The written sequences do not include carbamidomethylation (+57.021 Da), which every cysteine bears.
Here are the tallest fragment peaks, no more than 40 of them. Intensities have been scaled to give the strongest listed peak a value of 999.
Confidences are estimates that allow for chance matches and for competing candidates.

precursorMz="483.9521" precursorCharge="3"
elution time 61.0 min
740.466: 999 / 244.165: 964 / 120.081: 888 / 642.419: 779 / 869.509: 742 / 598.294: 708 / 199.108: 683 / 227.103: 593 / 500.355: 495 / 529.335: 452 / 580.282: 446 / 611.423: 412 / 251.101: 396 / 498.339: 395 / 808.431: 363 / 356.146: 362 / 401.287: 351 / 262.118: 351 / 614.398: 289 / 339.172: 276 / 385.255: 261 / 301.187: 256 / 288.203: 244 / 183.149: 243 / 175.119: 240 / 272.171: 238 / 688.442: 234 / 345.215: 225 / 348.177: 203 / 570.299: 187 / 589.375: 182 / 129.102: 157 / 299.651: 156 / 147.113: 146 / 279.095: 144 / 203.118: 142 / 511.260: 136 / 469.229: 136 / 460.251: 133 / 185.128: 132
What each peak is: 129.102 is y1-H2O+ | 147.113 is y1+ | 244.165 is y2+ | 299.651 is b5++ | 339.172 is b6-H2O++ | 345.215 is y3+ | 348.177 is b6++ | 511.260 is b4+ | 529.335 is y5+ | 570.299 is a5+ | 580.282 is b5-H2O+ | 598.294 is b5+ | 642.419 is y6+ | 808.431 is b7+
Putative IDs:
1. ERPQSPILALTPK (prob. 0.99)
PTMs: none | Chemical formula: C65H112N18O19 | Calculated monoisotopic mass: 1448.8351 Da | Explained intensity: 35% | Backbone bonds with an ion: 8 of 12 | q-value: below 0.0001 | Order not shown by the fragments: E1-Q4, A9-L10

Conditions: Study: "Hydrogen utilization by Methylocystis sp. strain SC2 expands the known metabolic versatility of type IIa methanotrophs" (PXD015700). The sample material stems from Methylocystis hydrogenophila. The sample: strain: SC2; material: cells. Digestion enzyme: trypsin. MS/MS acquired on Q Exactive.